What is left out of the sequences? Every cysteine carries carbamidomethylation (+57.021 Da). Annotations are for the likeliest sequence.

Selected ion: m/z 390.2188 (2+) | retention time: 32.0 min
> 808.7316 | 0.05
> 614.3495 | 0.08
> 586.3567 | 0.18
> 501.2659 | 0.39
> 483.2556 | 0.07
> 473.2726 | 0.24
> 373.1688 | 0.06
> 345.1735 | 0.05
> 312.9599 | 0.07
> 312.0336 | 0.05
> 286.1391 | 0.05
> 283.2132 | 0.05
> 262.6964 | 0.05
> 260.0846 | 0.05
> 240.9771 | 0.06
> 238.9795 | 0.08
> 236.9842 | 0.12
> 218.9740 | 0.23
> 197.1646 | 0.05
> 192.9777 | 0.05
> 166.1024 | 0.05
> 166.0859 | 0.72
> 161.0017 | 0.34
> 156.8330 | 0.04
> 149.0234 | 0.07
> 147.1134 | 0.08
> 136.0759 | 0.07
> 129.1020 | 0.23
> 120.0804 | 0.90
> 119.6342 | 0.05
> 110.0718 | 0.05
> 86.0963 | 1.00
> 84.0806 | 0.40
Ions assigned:
mz,ion
166.0859,y1+ +F
501.2659,b5+
614.3495,b6+ +I
483.2556,b5-H2O+
473.2726,a5+
586.3567,a6+
286.1391,DGI internal
373.1688,SDGI internal
84.0806,immonium K-NH3
86.0963,immonium L/I
120.0804,immonium F
Candidate: KSDGIIF (75%)

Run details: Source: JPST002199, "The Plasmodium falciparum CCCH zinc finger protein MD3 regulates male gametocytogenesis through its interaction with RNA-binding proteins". The sample was digested using trypsin. The peptide ions were fragmented by HCD.